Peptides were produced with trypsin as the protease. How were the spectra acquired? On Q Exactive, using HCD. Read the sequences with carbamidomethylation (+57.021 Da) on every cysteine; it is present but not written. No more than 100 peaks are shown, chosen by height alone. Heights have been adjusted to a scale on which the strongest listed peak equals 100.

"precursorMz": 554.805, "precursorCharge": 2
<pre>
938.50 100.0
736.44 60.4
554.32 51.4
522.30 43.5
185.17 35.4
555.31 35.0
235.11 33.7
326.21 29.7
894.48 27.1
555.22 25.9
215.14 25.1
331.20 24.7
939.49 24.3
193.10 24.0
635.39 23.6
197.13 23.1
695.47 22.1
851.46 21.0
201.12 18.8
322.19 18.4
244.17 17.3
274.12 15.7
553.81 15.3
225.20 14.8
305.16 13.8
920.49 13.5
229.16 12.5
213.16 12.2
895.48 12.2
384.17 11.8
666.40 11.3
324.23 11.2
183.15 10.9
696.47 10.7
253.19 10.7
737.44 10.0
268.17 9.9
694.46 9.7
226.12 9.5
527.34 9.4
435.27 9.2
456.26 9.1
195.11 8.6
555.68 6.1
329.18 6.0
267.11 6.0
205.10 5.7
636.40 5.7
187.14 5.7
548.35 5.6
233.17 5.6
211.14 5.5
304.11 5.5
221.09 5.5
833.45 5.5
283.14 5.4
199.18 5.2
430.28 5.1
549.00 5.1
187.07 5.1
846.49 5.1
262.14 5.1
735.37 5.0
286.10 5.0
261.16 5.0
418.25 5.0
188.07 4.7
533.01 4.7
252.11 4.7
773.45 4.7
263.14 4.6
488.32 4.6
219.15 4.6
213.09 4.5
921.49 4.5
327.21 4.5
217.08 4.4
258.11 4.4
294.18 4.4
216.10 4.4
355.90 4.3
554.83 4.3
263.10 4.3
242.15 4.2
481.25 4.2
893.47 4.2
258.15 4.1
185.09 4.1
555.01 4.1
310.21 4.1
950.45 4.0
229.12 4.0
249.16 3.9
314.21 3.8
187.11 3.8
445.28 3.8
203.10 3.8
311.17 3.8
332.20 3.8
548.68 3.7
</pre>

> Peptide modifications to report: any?
No, none to report.

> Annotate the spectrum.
[(322.19, "y2"), (435.27, "y3"), (522.30, "y4"), (635.39, "y5"), (736.44, "y6"), (851.46, "y7"), (938.50, "y8"), (258.15, "b3"), (305.16, "y2-NH3"), (418.25, "y3-NH3"), (833.45, "y7-H2O"), (920.49, "y8-H2O"), (286.10, "int. SDT-H2O"), (304.11, "int. SDT"), (314.21, "int. LSL"), (636.40, "y5 13C"), (737.44, "y6 13C"), (921.49, "y8-H2O 13C"), (939.49, "y8 13C")]

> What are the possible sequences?
1. AVSDTLSLFR: 0.99

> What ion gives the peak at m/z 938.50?
For m/z 938.50, the assignment is y8: the last 8 residues (SDTLSLFR), charge 1+.

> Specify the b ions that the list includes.
b3.